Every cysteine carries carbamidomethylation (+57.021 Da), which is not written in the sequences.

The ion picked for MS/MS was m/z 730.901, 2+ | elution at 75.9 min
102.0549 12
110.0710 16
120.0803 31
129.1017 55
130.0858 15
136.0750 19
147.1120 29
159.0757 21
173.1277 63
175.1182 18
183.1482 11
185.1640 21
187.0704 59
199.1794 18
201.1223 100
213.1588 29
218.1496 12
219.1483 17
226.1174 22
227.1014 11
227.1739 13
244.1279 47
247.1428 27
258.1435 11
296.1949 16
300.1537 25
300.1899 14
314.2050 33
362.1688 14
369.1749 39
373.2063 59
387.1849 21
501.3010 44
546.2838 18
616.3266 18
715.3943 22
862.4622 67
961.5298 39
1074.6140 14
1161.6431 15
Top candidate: GELSLVFVDKPEK
Match probability: 99%
Modifications: none | Chemical formula: C67H109N15O21 | Monoisotopic mass: 1459.7922 Da | Share of listed intensity explained: 87% | Taxon: Sus scrofa | Stretches of unproven order: G1-E2, P11-E12
Interpreted peaks: imm. E = 102.0549 | imm. F = 120.0803 | y1-H2O = 129.1017 | y1-NH3 = 130.0858 | y1 = 147.1120 | a2 = 159.0757 | internal-LS-CO = 173.1277 | internal-LV-CO = 185.1640 | b2 = 187.0704 | internal-LS = 201.1223 | internal-LV = 213.1588 | internal-VF-CO = 219.1483 | internal-PE = 227.1014 | internal-DK = 244.1279 | internal-VF = 247.1428 | y2-H2O = 258.1435 | internal-LSL-H2O = 296.1949 | b3 = 300.1537 | internal-SLV = 300.1899 | internal-LSL = 314.2050 | internal-FVD = 362.1688 | b4-H2O = 369.1749 | y3 = 373.2063 | b4 = 387.1849 | y4 = 501.3010 | y5 = 616.3266 | y6 = 715.3943 | y7 = 862.4622 | y8 = 961.5298 | y9 = 1074.6140 | y10 = 1161.6431

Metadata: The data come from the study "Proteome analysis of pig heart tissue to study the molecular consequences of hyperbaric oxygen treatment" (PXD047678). Sample organism: Sus scrofa domesticus. Sample details: material: heart tissue (left ventricle); treatment: control (normobaric ventilation); extract: Triton X-100 insoluble pellet (myofilaments). The proteins had been digested by trypsin. Instrument used: Q Exactive. Fragmentation used: HCD.